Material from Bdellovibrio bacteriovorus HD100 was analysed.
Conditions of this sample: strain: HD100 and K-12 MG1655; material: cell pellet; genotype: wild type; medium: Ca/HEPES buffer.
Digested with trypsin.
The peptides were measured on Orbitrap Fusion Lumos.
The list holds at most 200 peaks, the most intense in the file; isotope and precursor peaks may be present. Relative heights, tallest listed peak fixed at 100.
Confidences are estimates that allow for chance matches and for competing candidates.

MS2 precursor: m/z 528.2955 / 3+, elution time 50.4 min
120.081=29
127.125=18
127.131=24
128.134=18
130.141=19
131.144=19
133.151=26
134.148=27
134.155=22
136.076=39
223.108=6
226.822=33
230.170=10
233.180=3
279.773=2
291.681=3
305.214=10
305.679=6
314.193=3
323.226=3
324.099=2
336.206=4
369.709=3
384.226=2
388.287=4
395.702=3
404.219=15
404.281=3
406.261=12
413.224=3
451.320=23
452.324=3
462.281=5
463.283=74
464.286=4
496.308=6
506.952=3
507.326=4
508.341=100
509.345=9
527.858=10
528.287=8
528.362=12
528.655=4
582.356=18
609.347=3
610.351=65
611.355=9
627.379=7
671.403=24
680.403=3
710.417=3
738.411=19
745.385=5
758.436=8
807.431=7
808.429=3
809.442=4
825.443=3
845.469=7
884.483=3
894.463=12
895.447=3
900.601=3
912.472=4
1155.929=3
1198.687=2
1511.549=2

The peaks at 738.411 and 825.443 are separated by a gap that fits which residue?
The step is 87.032; serine (S) has residue mass 87.032 and matches it.

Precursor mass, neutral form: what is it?
1581.865 Da, which is the difference m/z − 1.00728 multiplied by 3.

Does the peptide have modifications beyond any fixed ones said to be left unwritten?
Yes. To be listed: a TMTpro tag on the N-terminus and a TMTpro tag on K9.

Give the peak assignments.
451.320 is y1 +K[+304.2071] | 508.341 is y2 +G | 671.403 is y3 +Y | 336.206 is y3²⁺ | 758.436 is y4 +S | 845.469 is y5 +S | 406.261 is b1 +[+304.2071]-T | 463.283 is b2 +G | 610.351 is b3 +F | 738.411 is b4 +Q | 825.443 is b5 +S | 912.472 is b6 +S | 807.431 is b5-H2O | 894.463 is b6-H2O | 895.447 is b6-NH3 | 582.356 is a3 | 710.417 is a4 | 884.483 is a6 | 120.081 is imm. F | 136.076 is imm. Y | 305.214 is cleaved tag | 127.125 is reporter ion | 127.131 is reporter ion | 128.134 is reporter ion | 130.141 is reporter ion | 131.144 is reporter ion | 133.151 is reporter ion | 134.148 is reporter ion | 134.155 is reporter ion | 452.324 is y1 iso1 | 464.286 is b2 iso1 | 509.345 is y2 iso1 | 611.355 is b3 iso1 | 808.429 is b5-H2O iso1

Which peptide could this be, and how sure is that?
[+304.2071]-TGFQSSYGK[+304.2071], firm

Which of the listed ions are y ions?
y1, y2, y3, y4 and y5.

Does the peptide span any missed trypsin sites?
Zero.

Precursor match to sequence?
The calculated value is m/z 528.2955, and the resulting error is -0.1 ppm.